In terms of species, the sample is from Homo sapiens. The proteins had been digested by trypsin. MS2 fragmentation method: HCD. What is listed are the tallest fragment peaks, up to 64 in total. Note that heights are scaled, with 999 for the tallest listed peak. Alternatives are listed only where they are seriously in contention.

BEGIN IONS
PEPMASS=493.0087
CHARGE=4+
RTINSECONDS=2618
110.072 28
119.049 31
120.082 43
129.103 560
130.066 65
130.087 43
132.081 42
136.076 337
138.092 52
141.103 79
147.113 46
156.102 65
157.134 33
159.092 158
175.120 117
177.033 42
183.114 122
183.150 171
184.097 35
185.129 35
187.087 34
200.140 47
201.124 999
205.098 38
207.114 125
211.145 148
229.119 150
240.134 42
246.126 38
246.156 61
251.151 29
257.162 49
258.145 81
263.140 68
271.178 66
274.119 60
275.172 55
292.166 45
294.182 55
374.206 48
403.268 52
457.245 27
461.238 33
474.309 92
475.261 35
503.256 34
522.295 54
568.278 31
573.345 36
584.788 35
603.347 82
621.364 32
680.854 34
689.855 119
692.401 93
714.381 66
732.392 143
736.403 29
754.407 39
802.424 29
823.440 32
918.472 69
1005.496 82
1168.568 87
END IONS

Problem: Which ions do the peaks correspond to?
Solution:
y1	147.113
y2	275.172
y2(2+)	138.092
y3	403.268
y4	474.309
y5	603.347
y6	732.392
y7	918.472
y8	1005.496
y8(2+)	503.256
y9	1168.568
y9(2+)	584.788
y11(2+)	689.855
b2	229.119
y1-H2O	129.103
y1-NH3	130.087
y2-H2O	257.162
y2-NH3	258.145
y6-H2O	714.381
y11-H2O(2+)	680.854
a2	201.124
internal-LA-CO	157.134
internal-PL-CO	183.150
internal-LA	185.129
internal-AK	200.140
internal-PL	211.145
internal-SW-CO	246.126
internal-SW	274.119
internal-YK	292.166
internal-EAKQ	457.245
internal-PLYS	461.238
imm. Y	136.076
imm. W	159.092

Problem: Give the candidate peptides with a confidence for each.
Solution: DLAYKPLYSWEEAKQK
Match confidence: high